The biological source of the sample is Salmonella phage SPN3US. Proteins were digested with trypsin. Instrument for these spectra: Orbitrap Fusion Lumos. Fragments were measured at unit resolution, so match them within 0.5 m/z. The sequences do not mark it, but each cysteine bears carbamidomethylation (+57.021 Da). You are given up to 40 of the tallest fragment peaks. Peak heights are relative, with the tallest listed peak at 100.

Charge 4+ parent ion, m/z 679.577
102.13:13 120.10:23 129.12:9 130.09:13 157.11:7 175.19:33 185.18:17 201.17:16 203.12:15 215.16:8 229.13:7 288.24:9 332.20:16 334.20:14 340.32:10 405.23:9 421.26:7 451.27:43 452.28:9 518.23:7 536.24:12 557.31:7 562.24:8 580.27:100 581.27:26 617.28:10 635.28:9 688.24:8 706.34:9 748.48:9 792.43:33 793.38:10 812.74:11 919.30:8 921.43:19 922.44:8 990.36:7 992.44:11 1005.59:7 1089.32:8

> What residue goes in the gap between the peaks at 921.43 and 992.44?
Gap 71.01: alanine (A), residue mass 71.04.

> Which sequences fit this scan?
TTFADVAGCDEAKEEVAELVEYLR
Posterior probability: 99%

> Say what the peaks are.
102.13 b2^2, 120.10 Imm-F, 157.11 y1-18, 175.19 y1, 185.18 b2-18, 203.12 b2, 288.24 y2, 332.20 b3-18, 340.32 y5^2, 421.26 b4, 451.27 y3, 452.28 y3 M+1, 518.23 b5-18, 536.24 b5, 562.24 y4-18, 580.27 y4, 581.27 y4 M+1, 617.28 b6-18, 635.28 b6, 706.34 b7, 748.48 b14^2, 792.43 y6, 793.38 y6 M+1, 812.74 b15^2, 921.43 y7, 922.44 y7 M+1, 992.44 y8, 1005.59 y17^2

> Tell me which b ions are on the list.
b2, b4, b5, b6, b7, b14 and b15.

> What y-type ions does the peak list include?
y1, y2, y3, y4, y5, y6, y7, y8 and y17.

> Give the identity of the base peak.
The signal at m/z 580.27 is annotated y4: the last 4 residues (EYLR), charge 1+.